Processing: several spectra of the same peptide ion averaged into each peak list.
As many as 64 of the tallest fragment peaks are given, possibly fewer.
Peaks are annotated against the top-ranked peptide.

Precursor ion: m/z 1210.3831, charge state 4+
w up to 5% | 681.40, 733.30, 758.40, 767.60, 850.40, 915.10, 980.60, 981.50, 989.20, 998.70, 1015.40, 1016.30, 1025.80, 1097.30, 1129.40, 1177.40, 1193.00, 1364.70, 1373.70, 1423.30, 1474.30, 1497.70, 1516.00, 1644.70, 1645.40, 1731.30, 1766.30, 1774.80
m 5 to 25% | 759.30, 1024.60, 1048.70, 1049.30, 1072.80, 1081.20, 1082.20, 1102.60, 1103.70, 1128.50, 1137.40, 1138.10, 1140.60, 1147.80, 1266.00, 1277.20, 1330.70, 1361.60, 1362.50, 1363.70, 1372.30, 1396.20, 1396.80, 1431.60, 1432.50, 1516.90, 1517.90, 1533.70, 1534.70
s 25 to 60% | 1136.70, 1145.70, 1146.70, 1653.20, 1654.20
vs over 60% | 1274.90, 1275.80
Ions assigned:
b13^2: 767.60
b17^2: 989.20
y9: 1048.70
y22-18^2 or y22-17^2: 1138.10
b20^2: 1145.70
y22^2: 1146.70
y11: 1274.90
b24^2: 1372.30
y26^2: 1396.20
y27^2: 1431.60
b13-18: 1516.00
b13-17: 1516.90
b13-17 iso1: 1517.90
y31^2: 1653.20
Peptide call: QAILQHKPVYIEIPTNMANQPC[Carbamidomethyl]PVPGPISAVISPEISDKESLEK [good, 90%]
Calculated mass: 4837.5034 Da; Intensity explained: 37%; Backbone bonds with an ion: 8 of 43; From protein: Probable pyruvate decarboxylase Pdc101 (pdc101, Q92345); Organism: Schizosaccharomyces pombe; Order not shown by the fragments: Q1-I13, P14-M17, N19-Q20, P21-C22, P23-V24, P25-S33, P34-E35, I36-K44

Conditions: Biological source: Schizosaccharomyces pombe. Fragmentation | CID. Expect fragment mass errors of up to 0.5 m/z.